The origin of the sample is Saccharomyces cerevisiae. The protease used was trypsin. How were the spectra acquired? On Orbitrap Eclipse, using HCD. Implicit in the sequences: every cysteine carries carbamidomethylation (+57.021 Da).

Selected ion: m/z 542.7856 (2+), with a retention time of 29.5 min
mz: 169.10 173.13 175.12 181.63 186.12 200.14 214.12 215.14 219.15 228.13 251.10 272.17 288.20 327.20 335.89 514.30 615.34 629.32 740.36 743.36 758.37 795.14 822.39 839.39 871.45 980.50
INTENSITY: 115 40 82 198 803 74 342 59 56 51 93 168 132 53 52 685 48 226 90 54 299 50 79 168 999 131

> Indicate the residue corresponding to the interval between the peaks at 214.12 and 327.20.
Difference 113.08, in line with leucine or isoleucine (L/I) (residue mass 113.08).

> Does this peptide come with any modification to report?
Modifications to report: none.

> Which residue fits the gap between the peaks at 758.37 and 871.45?
The difference is 113.08, which corresponds to leucine or isoleucine (L/I), residue mass 113.08.

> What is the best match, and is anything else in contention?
{"NVLEDPELR": "almost certain, 99%"}

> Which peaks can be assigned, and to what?
175.12	y1
186.12	a2
214.12	b2
288.20	y2
327.20	b3
514.30	y4
629.32	y5
740.36	y6-H2O
758.37	y6
871.45	y7

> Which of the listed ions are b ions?
b2 and b3.

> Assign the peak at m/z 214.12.
You are looking at b2 at m/z 214.12, which corresponds to the first 2 residues (NV), charge 1+.

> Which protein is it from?
Monothiol glutaredoxin-5, mitochondrial (GRX5, Q02784), residues 84 to 92.

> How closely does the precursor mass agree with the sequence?
Error in ppm: +0.6 (calculated m/z 542.7853).